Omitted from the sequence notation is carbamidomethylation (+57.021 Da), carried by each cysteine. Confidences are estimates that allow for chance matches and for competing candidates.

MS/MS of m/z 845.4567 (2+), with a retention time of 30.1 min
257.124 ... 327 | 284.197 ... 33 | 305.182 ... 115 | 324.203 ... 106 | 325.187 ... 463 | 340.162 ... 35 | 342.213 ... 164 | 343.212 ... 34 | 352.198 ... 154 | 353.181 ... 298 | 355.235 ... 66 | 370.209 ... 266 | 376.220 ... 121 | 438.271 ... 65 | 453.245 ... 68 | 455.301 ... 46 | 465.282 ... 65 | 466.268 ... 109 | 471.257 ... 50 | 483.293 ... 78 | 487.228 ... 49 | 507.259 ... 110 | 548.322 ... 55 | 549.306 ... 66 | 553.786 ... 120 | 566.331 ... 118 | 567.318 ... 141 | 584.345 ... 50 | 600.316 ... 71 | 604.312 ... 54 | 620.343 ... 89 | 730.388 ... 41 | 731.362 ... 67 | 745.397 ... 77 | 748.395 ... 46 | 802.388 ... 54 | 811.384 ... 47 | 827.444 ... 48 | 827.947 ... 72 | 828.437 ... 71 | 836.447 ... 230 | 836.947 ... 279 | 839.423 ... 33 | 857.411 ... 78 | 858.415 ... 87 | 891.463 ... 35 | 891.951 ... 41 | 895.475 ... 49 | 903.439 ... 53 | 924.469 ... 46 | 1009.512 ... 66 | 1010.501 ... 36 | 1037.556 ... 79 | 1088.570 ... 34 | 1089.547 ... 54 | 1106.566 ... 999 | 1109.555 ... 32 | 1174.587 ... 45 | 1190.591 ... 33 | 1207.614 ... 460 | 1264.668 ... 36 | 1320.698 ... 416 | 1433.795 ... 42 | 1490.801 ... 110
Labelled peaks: 1106.566 [y10], 1207.614 [y11], 1320.698 [y12], 257.124 [b3], 353.181 [b4-NH3], 836.947 [p-NH3++], 370.209 [b4], 836.447 [p-H2O++], 342.213 [a4], 352.198 [b4-H2O], 567.318 [b6-NH3], 376.220 [y4], 553.786 [y10++], 566.331 [b6-H2O], 305.182 [y3], 507.259 [y5], 1490.801 [y14], 466.268 [b5-NH3], 620.343 [y6], 483.293 [b5], 600.316 [internal PNFQL], 1009.512 [y9], 355.235 [internal AGIL], 465.282 [b5-H2O], 1089.547 [y10-NH3], 604.312 [y11++], 584.345 [b6], 895.475 [y8], 487.228 [internal PNFQ], 748.395 [y7], 455.301 [a5], 730.388 [y7-H2O], 1190.591 [y11-NH3], 284.197 [internal GIL]
Interpretation: QAGILTPNFQLMATGK
Certainty: very high, 99%
PTMs: none
Formula: C75H124N20O22S
Theoretical neutral mass: 1688.8920 Da
Precursor error: +4.1 ppm
Matched intensity: 73%
Bonds covered: 12 of 15
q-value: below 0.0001
Order not fixed by the main ion series: Q1-A2, T14-K16

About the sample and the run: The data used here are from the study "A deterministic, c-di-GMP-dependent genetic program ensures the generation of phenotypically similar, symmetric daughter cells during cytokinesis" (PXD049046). Sampled organism(s): Myxococcus xanthus. Conditions of this sample: material: cells; treatment: biotin 100 µM and cephalexin 35 µg/ml; time: 4 h; medium: 1% CTT liquid medium; extract: streptavidin enrichment of biotinylated proteins, on-bead tryptic digest. Cleavage enzyme: trypsin. Recorded with HCD fragmentation (instrument: Orbitrap Exploris 480).